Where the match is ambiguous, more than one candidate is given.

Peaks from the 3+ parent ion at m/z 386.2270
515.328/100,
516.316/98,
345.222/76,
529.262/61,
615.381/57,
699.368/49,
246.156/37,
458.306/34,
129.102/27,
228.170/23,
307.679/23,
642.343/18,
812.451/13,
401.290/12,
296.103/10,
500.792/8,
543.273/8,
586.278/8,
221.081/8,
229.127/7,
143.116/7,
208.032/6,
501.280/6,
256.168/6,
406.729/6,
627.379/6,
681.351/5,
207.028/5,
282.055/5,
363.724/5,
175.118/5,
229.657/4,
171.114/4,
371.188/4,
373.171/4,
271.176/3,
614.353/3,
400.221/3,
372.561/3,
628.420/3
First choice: GVKDEIGLVAR
ID confidence: very strong
Alternative assignments: none in contention
Modified residues: none | Molecular formula: C50H89N15O16 | Monoisotopic mass: 1155.6612 Da | Matched intensity: 65% | Precursor neutral mass: 1155.659 Da
Peaks accounted for: 515.328: y5, 345.222: y3, 529.262: b5, 699.368: b7, 246.156: y2, 458.306: y4, 129.102: a2, 228.170: int VK, 642.343: b6, 812.451: b8, 500.792: y9++, 229.127: y2-NH3, 143.116: int IG-CO, 406.729: b8++, 681.351: b7-H2O, 175.118: y1, 229.657: y4++, 171.114: int IG, 373.171: int KDE, 614.353: a6, 400.221: b4, 628.420: y6

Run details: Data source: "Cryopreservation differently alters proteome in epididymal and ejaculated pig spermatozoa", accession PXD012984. Species of origin: Sus scrofa domesticus. The study compares the proteome of fresh and frozen-thawed boar spermatozoa taken from the cauda epididymis and from the ejaculate of the same boars, which differ in how well they survive freezing. Four sperm sources (fresh and frozen-thawed, epididymal and ejaculated) were quantified by SWATH with three technical replicates each. Experimental condition: material: spermatozoa. The proteins were cleaved with trypsin. Recorded on TripleTOF 5600.